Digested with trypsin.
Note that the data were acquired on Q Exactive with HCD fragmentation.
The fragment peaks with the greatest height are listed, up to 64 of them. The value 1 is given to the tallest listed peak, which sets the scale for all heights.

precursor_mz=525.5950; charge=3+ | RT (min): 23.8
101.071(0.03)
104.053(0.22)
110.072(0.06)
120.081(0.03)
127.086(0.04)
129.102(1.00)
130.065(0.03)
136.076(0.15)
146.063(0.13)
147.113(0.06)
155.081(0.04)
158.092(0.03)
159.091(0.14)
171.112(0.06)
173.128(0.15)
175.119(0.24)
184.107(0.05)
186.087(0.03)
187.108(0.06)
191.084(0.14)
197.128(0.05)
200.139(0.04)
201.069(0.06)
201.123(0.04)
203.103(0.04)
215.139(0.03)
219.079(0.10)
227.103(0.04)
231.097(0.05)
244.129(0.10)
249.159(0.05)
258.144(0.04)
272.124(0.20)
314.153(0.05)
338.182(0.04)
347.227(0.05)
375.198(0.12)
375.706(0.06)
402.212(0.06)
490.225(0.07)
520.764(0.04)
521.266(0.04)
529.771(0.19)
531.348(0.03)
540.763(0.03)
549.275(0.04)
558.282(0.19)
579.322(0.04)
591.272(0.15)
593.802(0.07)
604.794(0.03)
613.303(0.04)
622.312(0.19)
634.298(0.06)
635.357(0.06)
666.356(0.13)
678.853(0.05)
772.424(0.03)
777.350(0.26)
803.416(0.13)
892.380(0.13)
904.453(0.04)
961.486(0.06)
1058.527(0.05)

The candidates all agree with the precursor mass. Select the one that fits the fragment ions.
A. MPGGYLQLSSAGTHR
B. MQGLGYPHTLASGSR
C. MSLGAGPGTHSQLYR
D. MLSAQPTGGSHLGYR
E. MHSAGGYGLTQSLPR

C
b and y ions matched: 1 for A, 1 for B, 14 for C, 3 for D and 1 for E.

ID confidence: 99%
Assignments: 175.119: y1 +R, 338.182: y2 +Y, 579.322: y4 +QL, 666.356: y5 +S, 803.416: y6 +H, 402.212: y6 2+, 961.486: y8 +GT, 1058.527: y9 +P, 529.771: y9 2+, 558.282: y10 2+ +G, 593.802: y11 2+ +A, 622.312: y12 2+ +G, 678.853: y13 2+ +L, 219.079: b2 +MS, 158.092: y1-NH3, 520.764: y9-H2O 2+, 549.275: y10-H2O 2+, 613.303: y12-H2O 2+, 201.069: b2-H2O, 314.153: b3-H2O, 191.084: a2, 127.086: int GP-CO, 155.081: int GP, 171.112: int LG, 173.128: int SL-CO, 186.087: int GAG, 201.123: int SL, 258.144: int SLG, 101.071: Q immonium, 104.053: M immonium, 110.072: H immonium, 136.076: Y immonium, 521.266: y9-H2O 2+ M+1